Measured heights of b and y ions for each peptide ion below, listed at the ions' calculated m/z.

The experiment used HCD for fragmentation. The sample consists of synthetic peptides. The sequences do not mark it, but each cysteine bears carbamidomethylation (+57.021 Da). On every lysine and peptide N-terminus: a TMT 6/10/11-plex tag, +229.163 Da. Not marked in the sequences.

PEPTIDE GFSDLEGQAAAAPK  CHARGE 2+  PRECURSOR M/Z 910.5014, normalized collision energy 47
287.192 -> 49 b1,
376.276 -> 33 y1,
434.260 -> 20 b2,
473.328 -> 53 y2,
521.292 -> 12 b3,
544.366 -> 5 y3,
615.403 -> 2 y4,
636.319 -> 100 b4,
686.440 -> 1 y5,
749.403 -> 18 b5,
878.446 -> 15 b6,
935.467 -> 9 b7,
1063.526 -> 10 b8,
1134.563 -> 3 b9,
1205.600 -> 1 b10

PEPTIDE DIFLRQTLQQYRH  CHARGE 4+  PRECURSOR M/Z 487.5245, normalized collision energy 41
156.077 -> 69 y1,
312.178 -> 17 y2,
345.197 -> 86 b1,
437.771 -> 90 b5++,
458.281 -> 100 b2,
475.241 -> 42 y3,
501.800 -> 58 b6++,
552.324 -> 91 b7++,
603.300 -> 47 y4,
605.350 -> 51 b3,
608.866 -> 22 b8++,
672.896 -> 13 b9++,
718.434 -> 18 b4,
731.358 -> 21 y5,
736.925 -> 7 b10++

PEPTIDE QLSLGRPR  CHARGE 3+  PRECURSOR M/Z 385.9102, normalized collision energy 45
175.119 -> 65 y1,
243.151 -> 2 y4++,
272.172 -> 30 y2,
299.693 -> 2 y5++,
343.209 -> 3 y6++,
358.229 -> 100 b1,
399.751 -> 1 y7++,
471.313 -> 21 b2,
485.294 -> 3 y4,
558.345 -> 10 b3,
598.378 -> 2 y5,
685.410 -> 4 y6,
728.450 -> 1 b5,
798.494 -> 1 y7

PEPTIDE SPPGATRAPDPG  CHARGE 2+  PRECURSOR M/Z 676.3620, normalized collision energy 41
173.092 -> 35 y2,
288.119 -> 3 y3,
317.202 -> 60 b1,
385.172 -> 4 y4,
414.255 -> 3 b2,
448.761 -> 22 b7++,
456.209 -> 2 y5,
469.738 -> 4 y10++,
484.280 -> 4 b8++,
518.265 -> 6 y11++,
532.806 -> 2 b9++,
568.329 -> 15 b4,
590.320 -> 100 b10++,
612.310 -> 4 y6,
639.366 -> 25 b5,
713.358 -> 3 y7,
740.414 -> 9 b6,
784.395 -> 2 y8,
841.416 -> 9 y9,
938.469 -> 23 y10,
1035.522 -> 29 y11

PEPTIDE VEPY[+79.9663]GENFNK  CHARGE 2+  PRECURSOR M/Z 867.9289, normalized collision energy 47
329.239 -> 100 b1,
376.276 -> 32 y1,
458.281 -> 48 b2,
490.319 -> 14 y2,
555.334 -> 4 b3,
637.387 -> 6 y3,
751.430 -> 4 y4,
937.494 -> 2 y6

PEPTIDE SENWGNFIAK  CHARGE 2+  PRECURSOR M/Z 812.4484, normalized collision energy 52
317.202 -> 100 b1,
376.276 -> 42 y1,
446.245 -> 95 b2,
447.313 -> 28 y2,
560.288 -> 63 b3,
560.397 -> 6 y3,
746.367 -> 9 b4,
803.389 -> 14 b5,
917.431 -> 12 b6

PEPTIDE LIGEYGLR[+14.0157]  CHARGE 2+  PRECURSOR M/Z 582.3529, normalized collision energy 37
189.135 -> 100 y1,
302.219 -> 2 y2,
343.254 -> 67 b1,
359.240 -> 5 y3,
456.338 -> 23 b2,
513.360 -> 10 b3,
522.303 -> 27 y4,
642.402 -> 39 b4,
651.346 -> 4 y5,
708.367 -> 22 y6,
805.466 -> 10 b5,
821.452 -> 28 y7,
862.487 -> 38 b6,
975.571 -> 11 b7

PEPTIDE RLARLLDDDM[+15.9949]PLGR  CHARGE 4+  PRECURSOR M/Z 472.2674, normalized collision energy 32
175.119 -> 15 y1,
221.642 -> 17 y4++,
232.140 -> 8 y2,
345.224 -> 10 y3,
356.568 -> 23 b7+++,
394.910 -> 27 b8+++,
433.252 -> 100 b9+++,
442.277 -> 56 y4,
482.264 -> 31 b10+++,
534.348 -> 4 b7++,
589.313 -> 4 y5,
591.861 -> 4 b8++,
649.375 -> 27 b9++,
722.893 -> 6 b10++

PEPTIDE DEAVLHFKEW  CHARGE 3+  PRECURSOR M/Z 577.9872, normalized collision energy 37
345.197 -> 4 b1,
447.748 -> 17 b6++,
474.240 -> 15 b2,
488.266 -> 16 y5++,
521.282 -> 4 b7++,
544.808 -> 2 y6++,
545.277 -> 60 b3,
644.345 -> 100 b4,
691.398 -> 37 y3,
757.429 -> 92 b5,
838.466 -> 62 y4,
894.488 -> 5 b6,
975.525 -> 19 y5,
1088.609 -> 4 y6